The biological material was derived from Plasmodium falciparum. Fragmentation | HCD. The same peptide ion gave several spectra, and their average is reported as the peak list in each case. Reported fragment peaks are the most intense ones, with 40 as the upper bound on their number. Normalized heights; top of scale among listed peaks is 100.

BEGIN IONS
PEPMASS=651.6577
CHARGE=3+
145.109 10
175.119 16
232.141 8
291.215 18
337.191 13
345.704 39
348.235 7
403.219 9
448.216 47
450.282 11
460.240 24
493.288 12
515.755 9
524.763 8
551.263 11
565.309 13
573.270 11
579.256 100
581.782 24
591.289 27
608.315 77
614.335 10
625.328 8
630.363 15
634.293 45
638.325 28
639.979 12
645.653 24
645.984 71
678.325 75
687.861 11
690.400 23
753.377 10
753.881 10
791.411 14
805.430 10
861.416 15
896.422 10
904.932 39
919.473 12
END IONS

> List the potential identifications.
{"[+144.1021]-SSEMVINENDNK[+144.1021]ER": "firm"}

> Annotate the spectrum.
145.11 (cleaved tag), 175.12 (y(1)), 232.14 (b(1)), 337.19 (y(4)-NH3++), 345.70 (y(4)++), 403.22 (y(5)++), 448.22 (b(3)), 460.24 (y(6)++), 515.76 (y(7)-H2O++), 524.76 (y(7)++), 551.26 (a(4)), 573.27 (y(8)-NH3++), 579.26 (b(4)), 581.78 (y(8)++), 638.33 (y(9)++), 645.65 (prec-H2O+++), 645.98 (prec-NH3+++), 678.33 (b(5)), 687.86 (y(10)++), 690.40 (y(4)), 753.38 (y(11)++), 753.88 (y(11)++ iso1), 791.41 (b(6)), 805.43 (y(5)), 861.42 (y(13)++), 919.47 (y(6))